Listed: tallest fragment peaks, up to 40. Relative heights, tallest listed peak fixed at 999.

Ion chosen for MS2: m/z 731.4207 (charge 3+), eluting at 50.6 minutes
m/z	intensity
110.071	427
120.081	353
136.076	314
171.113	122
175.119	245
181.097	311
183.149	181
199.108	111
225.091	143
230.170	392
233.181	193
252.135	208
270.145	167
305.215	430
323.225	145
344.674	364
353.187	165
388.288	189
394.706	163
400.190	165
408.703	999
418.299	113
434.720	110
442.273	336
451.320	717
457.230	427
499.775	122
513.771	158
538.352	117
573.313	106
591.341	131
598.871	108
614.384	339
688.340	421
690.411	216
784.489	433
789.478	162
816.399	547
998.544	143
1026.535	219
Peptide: (tmtpro)-HMDQPLPTAIGLYK(tmtpro)
Posterior probability: 99%
Other candidates: none found
Monoisotopic mass: 2191.2320 Da | Precursor mass error: +3.8 ppm | Bond coverage: 9 of 13 | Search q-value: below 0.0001 | From protein: DNA repair protein complementing XP-C cells (XPC, Q01831) | Location: 629-642 | Precursor neutral mass: 2191.240 Da | Order not shown by the fragments: P7-I10, G11-L12
What each peak is:
  110.071 immonium H
  136.076 immonium Y
  171.113 int IG
  181.097 int PT-H2O
  199.108 int PT
  252.135 int PTA-H2O
  270.145 int PTA
  305.215 cleaved tag
  344.674 b3^2+
  400.190 b4-NH3^2+
  408.703 b4^2+
  442.273 b1
  451.320 y1
  457.230 b5^2+
  513.771 b6^2+
  573.313 b2
  614.384 y2
  688.340 b3
  784.489 y4
  816.399 b4
  998.544 a6
  1026.535 b6

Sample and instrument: Organism(s): Homo sapiens. Experimental condition: strain: LNCaP; material: nuclear lysate. Digestion protease: trypsin. MS instrument: Orbitrap Exploris 480 | fragmentation: HCD.